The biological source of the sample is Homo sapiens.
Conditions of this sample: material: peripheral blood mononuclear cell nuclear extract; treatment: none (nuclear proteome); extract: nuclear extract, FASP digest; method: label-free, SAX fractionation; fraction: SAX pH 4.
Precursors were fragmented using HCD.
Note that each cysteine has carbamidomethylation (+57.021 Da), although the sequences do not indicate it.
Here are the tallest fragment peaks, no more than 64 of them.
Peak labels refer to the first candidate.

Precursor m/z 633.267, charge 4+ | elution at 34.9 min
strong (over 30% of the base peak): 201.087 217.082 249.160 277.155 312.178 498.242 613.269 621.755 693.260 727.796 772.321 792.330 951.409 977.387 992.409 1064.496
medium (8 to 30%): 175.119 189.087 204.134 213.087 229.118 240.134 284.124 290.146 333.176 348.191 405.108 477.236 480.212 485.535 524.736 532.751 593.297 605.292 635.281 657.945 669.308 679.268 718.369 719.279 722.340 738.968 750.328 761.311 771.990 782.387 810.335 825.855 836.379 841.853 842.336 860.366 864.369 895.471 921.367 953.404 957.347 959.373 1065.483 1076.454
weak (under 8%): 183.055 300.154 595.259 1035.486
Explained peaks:
* 175.119 = y1+ +R
* 312.178 = y2+ +H
* 498.242 = y4+ +GE
* 613.269 = y5+ +N[+0.9840]
* 750.328 = y6+ +H
* 864.369 = y7+ +N
* 621.755 = y10++ +ACF
* 679.268 = y11++ +D
* 727.796 = y12++ +P
* 485.535 = y12+++
* 841.853 = y14++ +EV
* 738.968 = y18+++
* 771.990 = y19+++ +V
* 810.335 = y20+++ +D
* 217.082 = b2+ +TD
* 977.387 = b8+
* 1076.454 = b9+ +V
* 595.259 = y5-H2O+
* 719.279 = y12-NH3++
* 189.087 = a2+
* 284.124 = int PDA
* 405.108 = int DEC
* 772.321 = y19+++ iso1
Candidates, best first:
1. TDVDECKEVPDACFNHN[+0.9840]GEHR [99%]
PTMs: deamidation on N17
Monoisotopic mass: 2529.0285 Da
Protein: Thrombospondin-1 (THBS1, P07996)
Position in protein: 587-607
Neutral mass: 2529.039 Da
Order not shown by the fragments: D4-K7, A12-F14, G18-E19